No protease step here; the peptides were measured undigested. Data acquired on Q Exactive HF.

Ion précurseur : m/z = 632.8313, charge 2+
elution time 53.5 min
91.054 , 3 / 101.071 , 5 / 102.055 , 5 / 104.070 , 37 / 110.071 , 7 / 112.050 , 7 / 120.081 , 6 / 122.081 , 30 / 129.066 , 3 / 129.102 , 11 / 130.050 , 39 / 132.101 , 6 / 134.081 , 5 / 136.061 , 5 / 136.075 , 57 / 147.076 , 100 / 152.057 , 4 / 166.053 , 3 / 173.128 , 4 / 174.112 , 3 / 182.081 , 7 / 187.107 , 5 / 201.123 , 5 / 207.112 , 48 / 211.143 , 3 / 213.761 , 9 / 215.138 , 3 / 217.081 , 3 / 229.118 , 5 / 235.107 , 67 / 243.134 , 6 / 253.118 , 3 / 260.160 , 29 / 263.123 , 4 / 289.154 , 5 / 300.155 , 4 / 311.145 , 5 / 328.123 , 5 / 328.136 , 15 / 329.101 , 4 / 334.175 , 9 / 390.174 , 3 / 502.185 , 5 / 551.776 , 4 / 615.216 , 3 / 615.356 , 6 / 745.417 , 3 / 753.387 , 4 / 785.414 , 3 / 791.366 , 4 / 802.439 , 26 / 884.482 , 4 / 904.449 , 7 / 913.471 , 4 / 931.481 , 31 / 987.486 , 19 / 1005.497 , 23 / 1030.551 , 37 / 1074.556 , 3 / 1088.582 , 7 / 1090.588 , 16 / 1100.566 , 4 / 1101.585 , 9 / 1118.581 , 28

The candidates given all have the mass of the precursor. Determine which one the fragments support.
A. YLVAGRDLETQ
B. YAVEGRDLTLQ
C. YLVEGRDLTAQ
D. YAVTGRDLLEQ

Answer: B

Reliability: 0.99
Interpreted peaks: y1 = 147.076, b2 = 235.107, imm(Y) = 136.075, a2 = 207.112, y1-NH3 = 130.050, y9 = 1030.551, y8 = 931.481, y2 = 260.160, b10 = 1118.581, y7 = 802.439, b9 = 1005.497, b9-H2O = 987.486, a10 = 1090.588, y10 = 1101.585, b3 = 334.175, b8 = 904.449, y2-NH3 = 243.134, int. VE-CO = 201.123, imm(Q) = 101.071, imm(E) = 102.055, int. VE = 229.118, y8-H2O = 913.471, b10-H2O = 1100.566, b7 = 791.366, int. AVE = 300.155, int. LT = 215.138, y7-NH3 = 785.414, y6 = 745.417, y1-H2O = 129.066